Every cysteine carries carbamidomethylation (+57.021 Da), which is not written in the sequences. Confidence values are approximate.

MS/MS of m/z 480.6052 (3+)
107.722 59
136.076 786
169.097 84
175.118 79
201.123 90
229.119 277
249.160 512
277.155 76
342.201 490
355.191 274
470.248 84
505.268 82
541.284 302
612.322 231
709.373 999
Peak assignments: 175.118 y1 +R | 470.248 y4 +ASH | 541.284 y5 +A | 612.322 y6 +A | 709.373 y7 +P | 355.191 y7^2 | 277.155 b2 +YL | 505.268 b4 +LD | 249.160 a2 | 169.097 int PA | 201.123 int LD-CO | 229.119 int LD | 342.201 int LLD | 136.076 Imm-Y
Shortlist: {"YLLDLLPAAASHR": "99%"}
Error: +0.4 ppm; Intensity explained: 99%; Backbone bonds with an ion: 7 of 12; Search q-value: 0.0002; Measured neutral mass: 1438.794 Da

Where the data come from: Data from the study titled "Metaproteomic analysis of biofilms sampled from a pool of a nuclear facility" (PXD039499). Sample details: organism: biofilm bacterial community (Sphingomonas, Caulobacter, Acidovorax); material: biofilm scraped from pool wall; setting: storage pool for radioactive materials in a nuclear facility. The peptides result from digestion with trypsin. Spectrometer: Q Exactive HF.